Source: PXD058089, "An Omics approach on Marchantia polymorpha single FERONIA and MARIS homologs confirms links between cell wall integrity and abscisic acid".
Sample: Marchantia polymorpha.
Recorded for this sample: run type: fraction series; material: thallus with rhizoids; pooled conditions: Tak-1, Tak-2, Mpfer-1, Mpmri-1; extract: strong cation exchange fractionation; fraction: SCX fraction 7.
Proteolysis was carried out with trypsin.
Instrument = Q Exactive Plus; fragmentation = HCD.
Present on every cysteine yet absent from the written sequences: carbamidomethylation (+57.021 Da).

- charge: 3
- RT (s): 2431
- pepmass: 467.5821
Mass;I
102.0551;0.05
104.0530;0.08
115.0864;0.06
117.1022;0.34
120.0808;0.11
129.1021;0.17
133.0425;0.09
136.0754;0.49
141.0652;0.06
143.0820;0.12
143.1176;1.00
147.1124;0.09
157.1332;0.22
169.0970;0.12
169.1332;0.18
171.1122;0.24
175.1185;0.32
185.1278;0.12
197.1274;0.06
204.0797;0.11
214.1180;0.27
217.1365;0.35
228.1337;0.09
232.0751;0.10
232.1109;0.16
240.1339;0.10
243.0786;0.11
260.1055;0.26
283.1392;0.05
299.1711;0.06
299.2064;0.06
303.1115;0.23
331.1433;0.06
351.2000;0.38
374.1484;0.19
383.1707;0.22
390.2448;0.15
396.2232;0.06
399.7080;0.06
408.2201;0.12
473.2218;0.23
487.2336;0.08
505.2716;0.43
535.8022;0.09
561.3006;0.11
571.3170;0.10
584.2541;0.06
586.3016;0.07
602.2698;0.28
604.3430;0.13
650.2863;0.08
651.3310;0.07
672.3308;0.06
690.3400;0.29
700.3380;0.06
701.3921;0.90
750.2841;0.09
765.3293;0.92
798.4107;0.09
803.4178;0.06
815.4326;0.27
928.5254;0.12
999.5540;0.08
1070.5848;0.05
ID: VCAAALNPVDSKR
Confidence in the match: very strong, 99%
Mods: only the fixed ones | Share of listed intensity explained: 43% | Bonds covered: 11 of 12 | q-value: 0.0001 | From protein: Enoyl reductase (ER) domain-containing protein (AXG93_4620s1650, A0A176VX20) | Residues: 128-140 | Taxon: Marchantia polymorpha | Order not shown by the fragments: S11-K12
What each peak is: immonium C(cam) at 133.0425 | y(1) at 175.1185 | internal AAA at 214.1180 | a(2) at 232.1109 | b(2) at 260.1055 | internal ALN at 299.1711 | internal CAA at 303.1115 | b(3) at 331.1433 | y(6)++ at 351.2000 | internal CAAA at 374.1484 | y(3) at 390.2448 | internal ALNP at 396.2232 | y(7)-NH3++ at 399.7080 | y(7)++ at 408.2201 | b(5) at 473.2218 | y(4) at 505.2716 | y(10)++ at 535.8022 | y(11)++ at 571.3170 | b(6) at 586.3016 | y(5) at 604.3430 | y(12)++ at 651.3310 | b(7) at 700.3380 | y(6) at 701.3921 | y(7)-NH3 at 798.4107 | y(7) at 815.4326 | y(8) at 928.5254 | y(9) at 999.5540 | y(10) at 1070.5848